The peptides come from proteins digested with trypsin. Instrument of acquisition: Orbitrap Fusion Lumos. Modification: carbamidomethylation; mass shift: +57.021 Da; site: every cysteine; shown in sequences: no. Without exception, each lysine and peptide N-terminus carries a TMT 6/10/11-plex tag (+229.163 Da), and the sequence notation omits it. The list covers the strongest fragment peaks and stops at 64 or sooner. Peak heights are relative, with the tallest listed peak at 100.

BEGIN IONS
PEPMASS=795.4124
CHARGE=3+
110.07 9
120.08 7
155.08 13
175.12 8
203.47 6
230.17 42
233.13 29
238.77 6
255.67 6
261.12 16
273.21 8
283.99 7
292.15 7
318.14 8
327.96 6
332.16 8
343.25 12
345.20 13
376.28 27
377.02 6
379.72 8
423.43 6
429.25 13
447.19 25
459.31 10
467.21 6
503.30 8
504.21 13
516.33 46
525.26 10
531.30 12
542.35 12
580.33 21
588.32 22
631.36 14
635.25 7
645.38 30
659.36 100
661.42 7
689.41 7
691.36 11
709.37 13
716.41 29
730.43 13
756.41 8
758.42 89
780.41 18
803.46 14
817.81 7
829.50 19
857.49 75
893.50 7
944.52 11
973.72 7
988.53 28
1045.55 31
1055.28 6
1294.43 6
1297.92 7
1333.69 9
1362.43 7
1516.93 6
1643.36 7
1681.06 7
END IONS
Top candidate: DSVGAVVMGPYADLAEGM[+15.9949]K
Estimated confidence: near certain
Mods: oxidation on M18
Formula: C98[13C]8H172N22[15N]2O33S2
Bonds covered: 13 of 18
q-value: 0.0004
Observed mass: 2383.215 Da
Stretches of unproven order: S2-V3, P10-D13, G17-M18
Peak labels:
- 659.36: b5
- 758.42: b6
- 857.49: b7
- 516.33: y3-CH4SO
- 230.17: whole tag
- 1045.55: b9
- 645.38: y4-CH4SO
- 716.41: y5-CH4SO
- 233.13: int(PY-CO)
- 988.53: b8
- 376.28: y1
- 447.19: int(PYAD)
- 588.32: b4
- 580.33: y3
- 829.50: a7
- 780.41: y5
- 261.12: int(PY)
- 631.36: a5
- 155.08: int(GP)
- 709.37: y4
- 345.20: b1
- 730.43: a6
- 531.30: b3
- 944.52: y7-CH4SO
- 691.36: y4-H2O
- 459.31: y2-CH4SO
- 503.30: a3
- 318.14: int(GPY)
- 332.16: int(PYA)
- 893.50: y6